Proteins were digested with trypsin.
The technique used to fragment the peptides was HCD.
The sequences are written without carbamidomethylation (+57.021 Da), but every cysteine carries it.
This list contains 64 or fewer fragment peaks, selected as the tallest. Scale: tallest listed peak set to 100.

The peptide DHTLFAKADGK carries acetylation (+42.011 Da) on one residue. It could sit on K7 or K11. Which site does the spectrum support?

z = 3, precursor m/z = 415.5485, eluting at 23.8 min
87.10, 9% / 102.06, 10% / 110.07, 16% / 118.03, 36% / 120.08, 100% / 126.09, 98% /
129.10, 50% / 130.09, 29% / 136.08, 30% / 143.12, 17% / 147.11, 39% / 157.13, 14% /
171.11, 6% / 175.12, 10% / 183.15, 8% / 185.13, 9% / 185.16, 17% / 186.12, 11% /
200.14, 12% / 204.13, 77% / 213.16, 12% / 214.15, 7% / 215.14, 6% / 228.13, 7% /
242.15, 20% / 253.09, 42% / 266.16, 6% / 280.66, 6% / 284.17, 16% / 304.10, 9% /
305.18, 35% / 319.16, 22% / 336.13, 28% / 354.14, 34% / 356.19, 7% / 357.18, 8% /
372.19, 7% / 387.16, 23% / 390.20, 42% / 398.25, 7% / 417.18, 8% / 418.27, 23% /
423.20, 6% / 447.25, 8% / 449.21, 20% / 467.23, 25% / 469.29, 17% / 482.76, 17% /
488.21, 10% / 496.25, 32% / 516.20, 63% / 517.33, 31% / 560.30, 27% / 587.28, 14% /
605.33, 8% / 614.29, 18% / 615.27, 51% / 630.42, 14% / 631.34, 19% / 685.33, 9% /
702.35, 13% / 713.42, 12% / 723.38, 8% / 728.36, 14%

With the modification on K7 there is a fit to y1 at 147.11, y2 at 204.13 and y4 at 390.20; with it on K11 there is not. Site assignment: K7 (DHTLFAK(+42.01)ADGK).

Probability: 90%
Peaks accounted for: 147.11 y1 | 204.13 y2 | 319.16 y3 | 390.20 y4 | 560.30 y5 | 280.66 y5++ | 631.34 y6 | 253.09 b2 | 354.14 b3 | 467.23 b4 | 614.29 b5 | 685.33 b6 | 129.10 y1-H2O | 130.09 y1-NH3 | 186.12 y2-H2O | 372.19 y4-H2O | 336.13 b3-H2O | 449.21 b4-H2O | 357.18 internal K(+42.01)AD | 110.07 immonium H | 120.08 immonium F | 126.09 immonium K(ac)-NH3 | 143.12 immonium K(ac)